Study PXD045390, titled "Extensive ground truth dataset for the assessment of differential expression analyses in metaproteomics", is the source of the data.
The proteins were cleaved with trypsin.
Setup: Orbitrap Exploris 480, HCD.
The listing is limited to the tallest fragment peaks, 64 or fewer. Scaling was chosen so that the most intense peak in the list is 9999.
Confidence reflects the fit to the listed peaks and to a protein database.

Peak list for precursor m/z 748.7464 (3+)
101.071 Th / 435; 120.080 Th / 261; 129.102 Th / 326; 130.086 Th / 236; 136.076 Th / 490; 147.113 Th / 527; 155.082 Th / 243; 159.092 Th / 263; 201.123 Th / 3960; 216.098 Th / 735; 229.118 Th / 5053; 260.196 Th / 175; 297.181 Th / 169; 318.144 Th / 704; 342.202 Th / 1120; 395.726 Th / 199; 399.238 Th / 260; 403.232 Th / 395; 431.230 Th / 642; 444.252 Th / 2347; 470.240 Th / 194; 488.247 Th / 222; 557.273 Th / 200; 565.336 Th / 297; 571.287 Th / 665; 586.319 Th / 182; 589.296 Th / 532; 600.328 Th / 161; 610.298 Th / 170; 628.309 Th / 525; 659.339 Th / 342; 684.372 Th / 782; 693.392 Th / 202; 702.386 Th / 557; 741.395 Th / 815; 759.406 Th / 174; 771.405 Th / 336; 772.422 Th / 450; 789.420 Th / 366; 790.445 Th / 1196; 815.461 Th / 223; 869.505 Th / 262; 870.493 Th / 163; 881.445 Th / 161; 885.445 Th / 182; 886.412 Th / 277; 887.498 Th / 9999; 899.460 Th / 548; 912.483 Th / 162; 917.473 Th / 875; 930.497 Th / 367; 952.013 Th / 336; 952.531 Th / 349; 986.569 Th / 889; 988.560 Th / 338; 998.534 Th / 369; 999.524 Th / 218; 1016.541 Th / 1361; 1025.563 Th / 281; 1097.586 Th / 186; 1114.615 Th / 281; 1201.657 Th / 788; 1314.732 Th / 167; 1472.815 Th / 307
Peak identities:
887.498  y8+
229.118  b2+
201.123  a2+
444.252  y8++
790.445  y7+
342.202  b3+
986.569  y9+
1201.657  y11+
216.098  int. SQ
318.144  int. PGY
431.230  int. LPGY
589.296  int. PGYIGT
147.113  y1+
628.309  int. PPQFSA
136.076  imm(Y)
772.422  b7+
101.071  imm(Q)
930.497  b9+
659.339  b6+
952.013  y18++
129.102  y1-H2O+
1472.815  y14+
565.336  y5+
1025.563  b10-H2O+
1114.615  y10+
120.080  imm(F)
155.082  int. PG
130.086  y1-NH3+
488.247  int. PGYIG
693.392  y6+
557.273  int. PPQFS
395.726  y7++
470.240  int. PPQF
260.196  y2+
1314.732  y12+
912.483  b9-H2O+
Peptide call: DILPGYIGTISQVPPQFSAIK [secure, 99%]
Chemical formula: C105H166N24O30; Theoretical neutral mass: 2243.2202 Da; Error: -1.2 ppm; Share of listed intensity explained: 77%; Bonds covered: 14 of 20; Order not fixed by the main ion series: D1-I2, P4-Y6, G8-T9, F17-A19